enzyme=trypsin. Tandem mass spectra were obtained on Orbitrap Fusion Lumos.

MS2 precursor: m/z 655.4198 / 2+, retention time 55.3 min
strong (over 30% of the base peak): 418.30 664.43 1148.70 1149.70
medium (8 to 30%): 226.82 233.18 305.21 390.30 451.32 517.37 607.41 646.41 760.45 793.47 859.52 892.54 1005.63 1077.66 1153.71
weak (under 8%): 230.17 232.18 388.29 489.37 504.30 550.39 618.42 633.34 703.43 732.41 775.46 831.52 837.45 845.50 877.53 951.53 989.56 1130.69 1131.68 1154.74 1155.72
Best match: [TMTpro]-LVEGGVK[TMTpro]
P(correct): 0.65
Not ruled out: [TMTpro]-IVEGGVK[TMTpro], probability 0.35
Leucine and isoleucine cannot be told apart here.
Peak labels for the first candidate:
418.30 → b(1)
664.43 → y(4)
451.32 → y(1)
646.41 → b(3)
517.37 → b(2)
892.54 → y(6)
793.47 → y(5)
859.52 → b(6)
390.30 → a(1)
305.21 → intact tag
760.45 → b(5)
607.41 → y(3)
831.52 → a(6)
703.43 → b(4)
550.39 → y(2)
775.46 → y(5)-H2O
618.42 → a(3)
489.37 → a(2)